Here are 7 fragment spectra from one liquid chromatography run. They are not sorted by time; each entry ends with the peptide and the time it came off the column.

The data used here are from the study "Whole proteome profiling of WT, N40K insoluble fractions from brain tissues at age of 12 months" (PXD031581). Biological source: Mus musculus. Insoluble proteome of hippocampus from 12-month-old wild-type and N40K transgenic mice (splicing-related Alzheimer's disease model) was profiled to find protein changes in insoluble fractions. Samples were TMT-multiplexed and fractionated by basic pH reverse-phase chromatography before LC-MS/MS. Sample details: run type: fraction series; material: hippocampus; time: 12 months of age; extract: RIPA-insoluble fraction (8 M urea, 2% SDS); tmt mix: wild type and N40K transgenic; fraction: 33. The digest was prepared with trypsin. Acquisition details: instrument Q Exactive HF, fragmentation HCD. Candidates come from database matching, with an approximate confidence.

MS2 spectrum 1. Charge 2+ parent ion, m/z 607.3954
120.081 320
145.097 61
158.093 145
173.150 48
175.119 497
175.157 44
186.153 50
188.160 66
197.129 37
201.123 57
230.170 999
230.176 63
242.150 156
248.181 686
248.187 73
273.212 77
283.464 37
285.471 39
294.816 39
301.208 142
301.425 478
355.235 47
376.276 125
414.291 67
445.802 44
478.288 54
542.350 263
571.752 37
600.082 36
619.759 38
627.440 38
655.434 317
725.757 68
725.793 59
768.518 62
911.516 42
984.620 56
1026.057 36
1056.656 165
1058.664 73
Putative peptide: (tmt)-ALQLIVTAR
Match confidence: 0.99
Alternative assignments: -
Peak annotations: 158.093 is y1-NH3, 175.119 is y1, 230.170 is intact tag, 273.212 is a1, 301.208 is b1, 355.235 is int LQL, 414.291 is b2, 542.350 is b3, 627.440 is a4, 655.434 is b4, 768.518 is b5
tR = 66.3 min

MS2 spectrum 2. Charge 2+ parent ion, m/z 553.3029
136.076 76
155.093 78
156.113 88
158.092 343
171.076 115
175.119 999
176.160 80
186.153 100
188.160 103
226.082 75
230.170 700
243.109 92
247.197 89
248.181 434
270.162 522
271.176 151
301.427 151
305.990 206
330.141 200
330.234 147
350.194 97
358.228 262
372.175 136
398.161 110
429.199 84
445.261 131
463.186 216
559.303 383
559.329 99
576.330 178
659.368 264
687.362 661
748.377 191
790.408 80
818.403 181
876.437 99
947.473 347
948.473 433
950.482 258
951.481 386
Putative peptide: (tmt)-QSNQMLR
Match confidence: 0.99
Alternative assignments: -
Peak annotations: 158.092 is y1-NH3, 175.119 is y1, 230.170 is intact tag, 271.176 is y2-NH3, 330.141 is int SNQ, 330.234 is a1, 358.228 is b1, 445.261 is b2, 559.303 is b3, 659.368 is a4, 687.362 is b4, 748.377 is y6, 790.408 is a5, 818.403 is b5
tR = 19.7 min

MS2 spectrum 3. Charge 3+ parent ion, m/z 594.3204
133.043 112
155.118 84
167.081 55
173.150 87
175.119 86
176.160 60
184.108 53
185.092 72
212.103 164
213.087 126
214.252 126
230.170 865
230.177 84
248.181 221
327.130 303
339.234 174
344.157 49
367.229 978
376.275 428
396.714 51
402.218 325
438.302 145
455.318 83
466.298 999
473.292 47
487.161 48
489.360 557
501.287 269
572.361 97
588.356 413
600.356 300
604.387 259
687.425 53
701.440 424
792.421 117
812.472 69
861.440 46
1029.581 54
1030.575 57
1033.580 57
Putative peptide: (tmt)-HVPNDC(cam)QPDLK(tmt)
Match confidence: 0.99
Alternative assignments: -
Peak annotations: 133.043 is immonium C(cam), 184.108 is int PN-CO, 185.092 is int PD-CO, 212.103 is int PN, 213.087 is int PD, 230.170 is intact tag, 327.130 is int PND, 339.234 is a1, 367.229 is b1, 376.275 is y1, 396.714 is b5²⁺, 438.302 is a2, 466.298 is b2, 487.161 is int PNDC(cam), 489.360 is y2, 604.387 is y3, 701.440 is y4, 792.421 is b5, 812.472 is y5-NH3
tR = 30.0 min

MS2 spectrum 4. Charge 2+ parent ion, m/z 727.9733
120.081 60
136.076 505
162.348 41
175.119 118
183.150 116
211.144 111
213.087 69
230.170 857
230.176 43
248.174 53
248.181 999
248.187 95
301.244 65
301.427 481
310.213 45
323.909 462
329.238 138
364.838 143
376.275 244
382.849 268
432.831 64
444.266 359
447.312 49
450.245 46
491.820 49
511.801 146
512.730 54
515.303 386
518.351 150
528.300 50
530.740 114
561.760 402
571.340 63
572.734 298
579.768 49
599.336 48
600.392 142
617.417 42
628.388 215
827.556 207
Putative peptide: (tmt)-VDAIPIVAAK(tmt)
Match confidence: 0.99
Alternative assignments: -
Peak annotations: 230.170 is intact tag, 301.244 is a1, 310.213 is int PIV, 329.238 is b1, 376.275 is y1, 444.266 is b2, 447.312 is y2, 515.303 is b3, 518.351 is y3, 600.392 is y4-NH3, 617.417 is y4, 628.388 is b4, 827.556 is y6
tR = 77.0 min

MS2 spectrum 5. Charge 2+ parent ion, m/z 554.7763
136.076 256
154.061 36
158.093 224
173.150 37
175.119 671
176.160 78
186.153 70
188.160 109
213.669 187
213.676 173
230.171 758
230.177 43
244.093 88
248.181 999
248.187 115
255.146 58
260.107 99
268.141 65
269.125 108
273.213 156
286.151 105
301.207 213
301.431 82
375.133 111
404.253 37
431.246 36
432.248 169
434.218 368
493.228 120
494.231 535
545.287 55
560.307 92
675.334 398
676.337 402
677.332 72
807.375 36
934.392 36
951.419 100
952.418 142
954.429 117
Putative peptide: (tmt)-AMQDMQR
Match confidence: 0.95
Alternative assignments: -
Peak annotations: 158.093 is y1-NH3, 175.119 is y1, 230.171 is intact tag, 273.213 is a1, 286.151 is y2-NH3, 301.207 is b1, 375.133 is int MQD, 404.253 is a2, 432.248 is b2, 434.218 is y3, 560.307 is b3, 675.334 is b4
tR = 20.3 min

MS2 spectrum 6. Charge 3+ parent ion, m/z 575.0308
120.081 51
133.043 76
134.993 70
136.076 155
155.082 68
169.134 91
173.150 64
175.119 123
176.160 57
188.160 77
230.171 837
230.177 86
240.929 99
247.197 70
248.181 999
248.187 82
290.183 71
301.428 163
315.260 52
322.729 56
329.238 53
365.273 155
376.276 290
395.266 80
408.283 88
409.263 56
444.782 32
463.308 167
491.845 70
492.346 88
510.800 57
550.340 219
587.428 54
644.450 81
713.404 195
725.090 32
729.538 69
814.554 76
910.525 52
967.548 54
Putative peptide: (tmt)-K(tmt)GIGPVYSSK(tmt)
Match confidence: 0.99
Alternative assignments: -
Peak annotations: 136.076 is immonium Y, 230.171 is intact tag, 322.729 is b2²⁺, 376.276 is y1, 463.308 is y2, 550.340 is y3, 587.428 is b1, 644.450 is b2, 713.404 is y4, 729.538 is a3, 814.554 is b4
tR = 38.1 min

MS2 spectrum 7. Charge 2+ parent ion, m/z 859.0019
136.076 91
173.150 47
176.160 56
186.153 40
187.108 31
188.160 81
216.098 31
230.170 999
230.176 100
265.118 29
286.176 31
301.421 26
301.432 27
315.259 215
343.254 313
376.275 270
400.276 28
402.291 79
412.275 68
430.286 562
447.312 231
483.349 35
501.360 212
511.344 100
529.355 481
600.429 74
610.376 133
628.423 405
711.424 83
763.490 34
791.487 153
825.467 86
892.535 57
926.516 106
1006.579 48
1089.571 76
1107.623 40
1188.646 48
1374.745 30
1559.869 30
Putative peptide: (tmt)-LSVVYTNTYAK(tmt)
Match confidence: 0.99
Alternative assignments: -
Peak annotations: 136.076 is immonium Y, 187.108 is int SV, 216.098 is int TN, 230.170 is intact tag, 265.118 is int YT, 286.176 is int SVV, 315.259 is a1, 343.254 is b1, 376.275 is y1, 402.291 is a2, 412.275 is b2-H2O, 430.286 is b2, 447.312 is y2, 501.360 is a3, 511.344 is b3-H2O, 529.355 is b3, 600.429 is a4, 610.376 is y3, 628.423 is b4, 711.424 is y4, 763.490 is a5, 791.487 is b5, 825.467 is y5, 892.535 is b6, 926.516 is y6, 1006.579 is b7, 1089.571 is y7, 1107.623 is b8, 1188.646 is y8, 1374.745 is y10
tR = 59.3 min